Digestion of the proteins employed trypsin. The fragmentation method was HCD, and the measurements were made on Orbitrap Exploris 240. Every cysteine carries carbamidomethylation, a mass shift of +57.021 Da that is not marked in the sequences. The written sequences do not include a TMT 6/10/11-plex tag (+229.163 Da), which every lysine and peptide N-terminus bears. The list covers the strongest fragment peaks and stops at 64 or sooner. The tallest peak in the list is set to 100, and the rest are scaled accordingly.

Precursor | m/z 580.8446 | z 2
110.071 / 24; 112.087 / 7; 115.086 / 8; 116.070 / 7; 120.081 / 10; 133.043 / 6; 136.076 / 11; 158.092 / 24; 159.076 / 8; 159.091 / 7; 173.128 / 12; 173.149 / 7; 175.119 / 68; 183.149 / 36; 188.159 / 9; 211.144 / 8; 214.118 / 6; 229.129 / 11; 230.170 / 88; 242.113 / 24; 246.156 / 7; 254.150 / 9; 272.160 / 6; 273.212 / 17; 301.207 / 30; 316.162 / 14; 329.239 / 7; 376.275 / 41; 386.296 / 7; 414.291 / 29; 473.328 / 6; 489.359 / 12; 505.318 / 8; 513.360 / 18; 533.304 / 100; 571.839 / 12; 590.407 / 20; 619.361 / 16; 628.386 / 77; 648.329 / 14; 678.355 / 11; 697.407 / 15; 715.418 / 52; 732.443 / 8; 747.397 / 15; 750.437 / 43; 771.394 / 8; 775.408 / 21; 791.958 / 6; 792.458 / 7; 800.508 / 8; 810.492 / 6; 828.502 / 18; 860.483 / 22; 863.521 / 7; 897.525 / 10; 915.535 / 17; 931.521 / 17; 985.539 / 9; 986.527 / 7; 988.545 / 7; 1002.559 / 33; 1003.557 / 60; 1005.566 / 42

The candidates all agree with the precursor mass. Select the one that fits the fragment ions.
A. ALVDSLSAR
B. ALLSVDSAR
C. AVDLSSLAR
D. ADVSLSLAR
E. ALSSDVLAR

(A)
Matched b and y ions per candidate: 13 for A, 8 for B, 8 for C, 6 for D and 7 for E.

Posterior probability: 0.99
Assignments: y1 = 175.119, y2 = 246.156, y5 = 533.304, y6 = 648.329, y7 = 747.397, y8 = 860.483, b1 = 301.207, b2 = 414.291, b3 = 513.360, b4 = 628.386, b5 = 715.418, b6 = 828.502, b7 = 915.535, y1-NH3 = 158.092, y2-NH3 = 229.129, y3-NH3 = 316.162, b5-H2O = 697.407, b6-H2O = 810.492, b7-H2O = 897.525, a1 = 273.212, a2 = 386.296, a6 = 800.508, precursor-H2O^2 = 571.839, internal-SA = 159.076, internal-LSA-H2O = 254.150, internal-LSA = 272.160, immonium R-NH3 = 112.087, whole tag = 230.170